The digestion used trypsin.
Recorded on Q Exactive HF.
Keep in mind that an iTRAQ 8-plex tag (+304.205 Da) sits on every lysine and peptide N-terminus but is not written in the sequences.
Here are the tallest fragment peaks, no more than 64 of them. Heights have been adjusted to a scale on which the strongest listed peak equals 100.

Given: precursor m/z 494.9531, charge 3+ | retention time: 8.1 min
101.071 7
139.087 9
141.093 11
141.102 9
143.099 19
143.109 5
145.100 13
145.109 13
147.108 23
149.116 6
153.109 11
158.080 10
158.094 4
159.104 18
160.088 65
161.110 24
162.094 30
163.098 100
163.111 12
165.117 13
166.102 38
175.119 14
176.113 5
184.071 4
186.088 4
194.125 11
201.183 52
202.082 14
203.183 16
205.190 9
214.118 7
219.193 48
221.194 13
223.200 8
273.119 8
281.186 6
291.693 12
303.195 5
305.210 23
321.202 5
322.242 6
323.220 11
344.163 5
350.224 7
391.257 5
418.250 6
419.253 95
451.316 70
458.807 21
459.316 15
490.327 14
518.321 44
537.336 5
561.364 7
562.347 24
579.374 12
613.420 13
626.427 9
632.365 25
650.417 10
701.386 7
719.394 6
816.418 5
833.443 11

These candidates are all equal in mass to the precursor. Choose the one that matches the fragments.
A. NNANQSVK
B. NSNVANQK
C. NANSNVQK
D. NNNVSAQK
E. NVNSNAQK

E: NVNSNAQK. Ion matches (b and y): 2 for A, 4 for B, 3 for C, 5 for D and 8 for E.

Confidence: 99%
Marked peaks: y1 (451.316); y2 (579.374); y3 (650.417); b1 (419.253); b2 (518.321); b3 (632.365); b4 (719.394); b5 (833.443); y2-H2O (561.364); y2-NH3 (562.347); b4-H2O (701.386); b5-NH3 (816.418); a1 (391.257); a2 (490.327); SNA internal (273.119); immonium Q (101.071); intact tag (305.210)